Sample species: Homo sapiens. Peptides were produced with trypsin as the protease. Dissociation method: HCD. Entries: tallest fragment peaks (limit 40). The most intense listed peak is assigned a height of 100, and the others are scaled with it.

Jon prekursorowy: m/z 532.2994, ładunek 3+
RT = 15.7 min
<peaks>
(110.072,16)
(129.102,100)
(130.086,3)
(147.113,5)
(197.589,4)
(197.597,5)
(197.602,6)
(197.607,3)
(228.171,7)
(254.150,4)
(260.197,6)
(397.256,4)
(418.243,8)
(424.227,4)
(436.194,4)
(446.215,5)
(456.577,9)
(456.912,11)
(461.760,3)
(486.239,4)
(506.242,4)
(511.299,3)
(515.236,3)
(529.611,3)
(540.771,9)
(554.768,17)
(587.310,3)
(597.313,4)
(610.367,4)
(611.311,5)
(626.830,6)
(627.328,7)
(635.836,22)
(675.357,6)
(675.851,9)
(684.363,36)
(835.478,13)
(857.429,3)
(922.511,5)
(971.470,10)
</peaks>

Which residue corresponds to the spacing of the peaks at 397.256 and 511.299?
For a gap of 114.043, the match is asparagine (N), with residue mass 114.043.

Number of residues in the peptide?
It contains 15 residues.

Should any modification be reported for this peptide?
No.

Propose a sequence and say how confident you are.
VKPPGGHSPQVNHLK (confident, 99%)

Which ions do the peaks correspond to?
| m/z | ion |
|---|---|
| 110.072 | imm. H |
| 129.102 | y1-H2O |
| 130.086 | y1-NH3 |
| 147.113 | y1 |
| 228.171 | b2 |
| 260.197 | y2 |
| 397.256 | y3 |
| 418.243 | y7 2+ |
| 424.227 | y12 3+ |
| 436.194 | PGGHS internal |
| 446.215 | PPGGH internal |
| 456.577 | y13 3+ |
| 456.912 | y13 3+ 13C |
| 461.760 | y8 2+ |
| 511.299 | y4 |
| 587.310 | y11 2+ |
| 610.367 | y5 |
| 626.830 | y12-H2O 2+ |
| 627.328 | y12-NH3 2+ |
| 635.836 | y12 2+ |
| 675.357 | y13-H2O 2+ |
| 675.851 | y13-NH3 2+ |
| 684.363 | y13 2+ |
| 835.478 | y7 |
| 922.511 | y8 |